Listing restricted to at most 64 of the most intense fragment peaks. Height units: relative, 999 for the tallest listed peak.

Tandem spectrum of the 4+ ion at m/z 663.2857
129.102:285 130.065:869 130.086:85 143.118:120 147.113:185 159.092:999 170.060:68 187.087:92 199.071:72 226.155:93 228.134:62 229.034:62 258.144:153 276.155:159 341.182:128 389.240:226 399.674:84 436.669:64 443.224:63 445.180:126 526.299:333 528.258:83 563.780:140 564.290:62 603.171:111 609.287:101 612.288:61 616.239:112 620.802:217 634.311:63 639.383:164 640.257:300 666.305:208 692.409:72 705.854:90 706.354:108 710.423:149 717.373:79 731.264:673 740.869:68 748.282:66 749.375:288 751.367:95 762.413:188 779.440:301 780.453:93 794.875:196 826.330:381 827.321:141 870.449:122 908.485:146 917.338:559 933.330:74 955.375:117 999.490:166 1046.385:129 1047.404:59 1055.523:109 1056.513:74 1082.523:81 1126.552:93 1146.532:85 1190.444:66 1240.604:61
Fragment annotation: y1-H2O 129.102, y1-NH3 130.086, y1 147.113, Imm-W 159.092, b2 226.155, int. LN 228.134, y2-H2O 258.144, y2 276.155, b3 341.182, y3 389.240, y4 526.299, int. PDC(cam)DD 603.171, b5 616.239, y5 639.383, y6-H2O 692.409, y6 710.423, b6 731.264, b14 2+ 826.330, y7 870.449, b7 917.338, y8 999.490, b8 1046.385, b10 1190.444
Top hit: KPDC(cam)DDWESGLNAM(diox)EC(cam)ALHLEK
Confidence in the match: 85%
Modified residues: carbamidomethylation on C4, dioxidation on M14 and carbamidomethylation on C16
Molecular formula: C109H168N30O41S3
Theoretical neutral mass: 2649.1145 Da
Error: -0.3 ppm
Share of listed intensity explained: 50%
Protein match: Ferritin heavy chain (FTH1, P02794)
Stretches of unproven order: K1-P2, C4-D5, S9-G10, L11-M14

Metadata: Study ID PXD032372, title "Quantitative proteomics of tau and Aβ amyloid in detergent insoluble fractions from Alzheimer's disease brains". Derived from Homo sapiens. Conditions of this sample: material: frontal cortex; clinical group: Alzheimer's disease. For digestion, trypsin was used. MS2 spectra: HCD, acquired on Orbitrap Eclipse.